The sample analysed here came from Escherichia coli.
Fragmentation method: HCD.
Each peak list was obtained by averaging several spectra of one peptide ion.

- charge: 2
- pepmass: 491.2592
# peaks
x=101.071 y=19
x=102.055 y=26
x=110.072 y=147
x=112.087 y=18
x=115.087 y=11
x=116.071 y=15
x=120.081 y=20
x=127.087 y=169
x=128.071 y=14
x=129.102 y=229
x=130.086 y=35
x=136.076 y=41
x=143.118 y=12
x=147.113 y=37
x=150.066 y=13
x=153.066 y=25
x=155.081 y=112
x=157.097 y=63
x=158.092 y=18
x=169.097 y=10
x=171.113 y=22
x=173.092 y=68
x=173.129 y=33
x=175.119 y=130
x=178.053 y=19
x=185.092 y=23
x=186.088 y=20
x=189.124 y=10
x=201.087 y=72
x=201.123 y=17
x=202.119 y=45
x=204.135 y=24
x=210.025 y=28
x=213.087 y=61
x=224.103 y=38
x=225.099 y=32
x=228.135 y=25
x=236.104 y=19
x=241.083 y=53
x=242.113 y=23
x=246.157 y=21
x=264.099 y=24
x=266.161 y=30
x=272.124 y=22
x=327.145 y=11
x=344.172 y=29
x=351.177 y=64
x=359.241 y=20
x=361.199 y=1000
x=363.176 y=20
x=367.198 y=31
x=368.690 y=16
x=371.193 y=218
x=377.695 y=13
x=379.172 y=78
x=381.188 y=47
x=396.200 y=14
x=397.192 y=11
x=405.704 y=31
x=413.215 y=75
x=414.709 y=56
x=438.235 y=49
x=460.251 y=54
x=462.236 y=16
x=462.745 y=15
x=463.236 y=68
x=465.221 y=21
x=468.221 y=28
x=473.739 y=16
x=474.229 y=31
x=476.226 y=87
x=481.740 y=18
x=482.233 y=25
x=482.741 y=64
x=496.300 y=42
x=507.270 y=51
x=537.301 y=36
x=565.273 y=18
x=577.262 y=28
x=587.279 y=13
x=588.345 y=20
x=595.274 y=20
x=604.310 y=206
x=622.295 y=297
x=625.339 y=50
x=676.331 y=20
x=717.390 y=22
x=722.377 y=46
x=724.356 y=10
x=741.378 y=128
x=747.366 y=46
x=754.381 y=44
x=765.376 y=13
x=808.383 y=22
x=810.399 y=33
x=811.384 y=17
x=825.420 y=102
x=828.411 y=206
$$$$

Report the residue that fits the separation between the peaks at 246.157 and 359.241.
The gap amounts to 113.084; the matching residue is leucine or isoleucine (L/I) at residue mass 113.084.

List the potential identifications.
{"GVAEEHIAR": "99%"}

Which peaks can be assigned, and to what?
129.102 → a2
110.072 → imm. H
175.119 → y1
825.420 → y7
413.215 → y7^2
482.741 → parent-NH3^2
157.097 → b2
625.339 → y5
754.381 → y6
496.300 → y4
102.055 → imm. E
228.135 → b3
246.157 → y2
359.241 → y3
112.087 → imm. R-NH3
158.092 → y1-NH3
368.690 → b7^2
462.745 → y8^2
377.695 → y6^2

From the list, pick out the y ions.
y1, y2, y3, y4, y5, y6, y7 and y8.

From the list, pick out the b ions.
b2, b3 and b7.

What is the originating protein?
Uncharacterized protein YqeB (yqeB, Q46808), residues 214 to 222.